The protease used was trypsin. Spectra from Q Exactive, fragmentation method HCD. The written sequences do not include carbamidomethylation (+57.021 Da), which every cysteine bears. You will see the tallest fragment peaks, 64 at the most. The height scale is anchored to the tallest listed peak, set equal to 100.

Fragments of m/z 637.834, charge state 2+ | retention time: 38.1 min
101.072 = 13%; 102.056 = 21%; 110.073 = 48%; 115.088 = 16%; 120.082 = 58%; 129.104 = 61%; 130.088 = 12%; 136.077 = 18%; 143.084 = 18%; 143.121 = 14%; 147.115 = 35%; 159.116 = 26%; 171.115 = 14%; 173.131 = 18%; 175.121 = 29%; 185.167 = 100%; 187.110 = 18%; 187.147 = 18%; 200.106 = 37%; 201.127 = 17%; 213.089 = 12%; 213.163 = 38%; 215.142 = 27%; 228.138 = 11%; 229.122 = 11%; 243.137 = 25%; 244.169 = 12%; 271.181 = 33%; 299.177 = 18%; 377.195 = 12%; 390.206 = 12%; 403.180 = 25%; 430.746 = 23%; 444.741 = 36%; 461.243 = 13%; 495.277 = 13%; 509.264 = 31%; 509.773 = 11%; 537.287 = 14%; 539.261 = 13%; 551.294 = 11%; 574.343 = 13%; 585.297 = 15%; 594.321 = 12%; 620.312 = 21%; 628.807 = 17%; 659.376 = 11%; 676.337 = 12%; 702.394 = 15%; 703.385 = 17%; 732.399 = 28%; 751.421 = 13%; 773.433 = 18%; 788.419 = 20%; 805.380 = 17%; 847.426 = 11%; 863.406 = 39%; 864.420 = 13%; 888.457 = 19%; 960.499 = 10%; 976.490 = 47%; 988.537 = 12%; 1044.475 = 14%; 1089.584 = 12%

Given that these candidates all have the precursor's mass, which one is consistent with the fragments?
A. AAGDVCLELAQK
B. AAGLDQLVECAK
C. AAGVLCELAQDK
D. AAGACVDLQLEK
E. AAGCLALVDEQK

Candidate C, AAGVLCELAQDK.

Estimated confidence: confident, 99%
Ions assigned: y1 = 147.115, y3 = 390.206, y4 = 461.243, y7 = 863.406, y8 = 976.490, b2 = 143.084, b3 = 200.106, b4 = 299.177, y1-H2O = 129.104, y1-NH3 = 130.088, a2 = 115.088, a4 = 271.181, immonium Q = 101.072, immonium E = 102.056